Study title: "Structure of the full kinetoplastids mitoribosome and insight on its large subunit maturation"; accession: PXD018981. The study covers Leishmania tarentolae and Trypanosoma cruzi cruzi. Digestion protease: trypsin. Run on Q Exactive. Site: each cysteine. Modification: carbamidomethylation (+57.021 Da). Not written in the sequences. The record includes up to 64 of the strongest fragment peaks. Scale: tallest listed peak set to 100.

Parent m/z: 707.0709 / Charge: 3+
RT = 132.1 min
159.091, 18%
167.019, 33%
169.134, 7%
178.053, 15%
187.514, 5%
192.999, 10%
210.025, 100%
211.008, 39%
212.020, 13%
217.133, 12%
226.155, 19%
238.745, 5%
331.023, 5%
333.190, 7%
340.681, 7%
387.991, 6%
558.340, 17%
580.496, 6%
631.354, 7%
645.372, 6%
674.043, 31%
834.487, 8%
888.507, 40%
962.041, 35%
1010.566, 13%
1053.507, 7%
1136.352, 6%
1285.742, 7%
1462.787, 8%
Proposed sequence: VPFSLTREELLYLPKWK
Estimated confidence: 0.90
Alternatives: none close
PTMs: none | Molecular formula: C103H159N23O25 | Monoisotopic mass: 2118.1877 Da | Precursor error: +1.5 ppm | Intensity explained: 36%
Peaks accounted for: y14 2+ (888.507), y15 2+ (962.041), y16 3+ (674.043), imm(W) (159.091), y4 (558.340), y16 2+ (1010.566), y6 (834.487), y2 (333.190), a2 (169.134)